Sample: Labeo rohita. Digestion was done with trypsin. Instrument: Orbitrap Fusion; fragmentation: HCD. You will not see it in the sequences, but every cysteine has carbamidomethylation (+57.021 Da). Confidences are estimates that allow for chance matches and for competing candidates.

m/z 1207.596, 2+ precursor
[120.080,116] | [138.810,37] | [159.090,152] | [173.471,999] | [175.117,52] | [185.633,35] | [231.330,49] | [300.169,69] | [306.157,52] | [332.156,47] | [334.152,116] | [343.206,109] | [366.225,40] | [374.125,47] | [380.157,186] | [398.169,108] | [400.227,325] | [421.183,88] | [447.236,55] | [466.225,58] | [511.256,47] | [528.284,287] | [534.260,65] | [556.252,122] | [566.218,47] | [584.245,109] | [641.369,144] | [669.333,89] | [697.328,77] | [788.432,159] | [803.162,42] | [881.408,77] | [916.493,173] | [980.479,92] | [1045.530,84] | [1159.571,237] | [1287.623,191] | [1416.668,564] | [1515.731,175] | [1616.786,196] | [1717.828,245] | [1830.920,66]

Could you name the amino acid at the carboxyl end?
Arginine, symbol R.

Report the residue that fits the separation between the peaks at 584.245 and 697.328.
The residue matching the gap of 113.083 is leucine or isoleucine (L/I), residue mass 113.084.

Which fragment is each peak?
- y1+ +R, 175.12
- y3+ +PA, 343.21
- y4+ +G, 400.23
- y5+ +Q, 528.28
- y6+ +I, 641.37
- y7+ +F, 788.43
- y8+ +Q, 916.49
- y9+ +E, 1045.53
- y10+ +N, 1159.57
- y11+ +Q, 1287.62
- y12+ +E, 1416.67
- y13+ +V, 1515.73
- y14+ +T, 1616.79
- y15+ +T, 1717.83
- y16+ +L, 1830.92
- b3+ +YSF, 398.17
- b4+ +W, 584.25
- b5+ +L, 697.33
- y5-NH3+, 511.26
- b3-H2O+, 380.16
- b7-H2O+, 881.41
- b8-H2O+, 980.48
- a4+, 556.25
- a5+, 669.33
- WL internal, 300.17
- FW-CO internal, 306.16
- FW internal, 334.15
- SFW internal, 421.18
- FWL internal, 447.24
- imm F, 120.08
- imm W, 159.09

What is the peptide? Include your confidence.
YSFWLTTVEQNEQFIQGPAR (99%)

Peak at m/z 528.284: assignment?
That peak, m/z 528.284, is y5+: the last 5 residues (QGPAR), charge 1+.